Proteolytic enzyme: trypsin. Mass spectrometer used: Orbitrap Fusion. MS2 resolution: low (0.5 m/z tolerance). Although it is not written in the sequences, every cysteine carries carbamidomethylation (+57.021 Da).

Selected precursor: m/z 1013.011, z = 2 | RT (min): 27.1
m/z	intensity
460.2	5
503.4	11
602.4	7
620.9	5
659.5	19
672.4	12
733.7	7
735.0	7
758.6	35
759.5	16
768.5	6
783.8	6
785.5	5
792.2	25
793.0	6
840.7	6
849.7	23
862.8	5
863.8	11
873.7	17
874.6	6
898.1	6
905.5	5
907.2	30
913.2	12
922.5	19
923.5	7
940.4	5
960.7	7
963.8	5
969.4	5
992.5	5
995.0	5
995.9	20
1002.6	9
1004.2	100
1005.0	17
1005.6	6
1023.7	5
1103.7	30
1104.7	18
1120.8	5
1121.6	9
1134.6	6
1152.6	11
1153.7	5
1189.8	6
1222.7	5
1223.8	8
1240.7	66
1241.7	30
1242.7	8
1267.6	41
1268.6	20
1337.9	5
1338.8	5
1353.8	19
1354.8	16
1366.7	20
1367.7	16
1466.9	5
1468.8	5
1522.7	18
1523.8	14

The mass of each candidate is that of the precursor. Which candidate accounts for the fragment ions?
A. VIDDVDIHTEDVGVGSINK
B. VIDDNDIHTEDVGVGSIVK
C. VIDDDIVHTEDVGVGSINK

Chosen: B (VIDDNDIHTEDVGVGSIVK). In terms of matched b and y ions, the counts are 5 for A, 25 for B and 6 for C.

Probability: 0.99
What each peak is: 503.4 (y5+), 602.4 (y6+), 620.9 (y12++), 659.5 (y7+), 672.4 (b6+), 735.0 (y14++), 758.6 (y8+), 759.5 (y8+ M+1), 768.5 (b7-NH3+), 785.5 (b7+), 792.2 (y15++), 849.7 (y16++), 873.7 (y9+), 874.6 (y9+ M+1), 905.5 (b8-NH3+), 907.2 (y17++), 922.5 (b8+), 923.5 (b8+ M+1), 963.8 (y18++), 1002.6 (y10+), 1004.2 (parent-H2O++), 1005.6 (b9-H2O+), 1023.7 (b9+), 1103.7 (y11+), 1104.7 (y11+ M+1), 1134.6 (b10-H2O+), 1152.6 (b10+), 1153.7 (b10+ M+1), 1222.7 (y12-H2O+), 1223.8 (y12-NH3+), 1240.7 (y12+), 1241.7 (y12+ M+1), 1267.6 (b11+), 1268.6 (b11+ M+1), 1353.8 (y13+), 1354.8 (y13+ M+1), 1366.7 (b12+), 1367.7 (b12+ M+1), 1468.8 (y14+), 1522.7 (b14+), 1523.8 (b14+ M+1)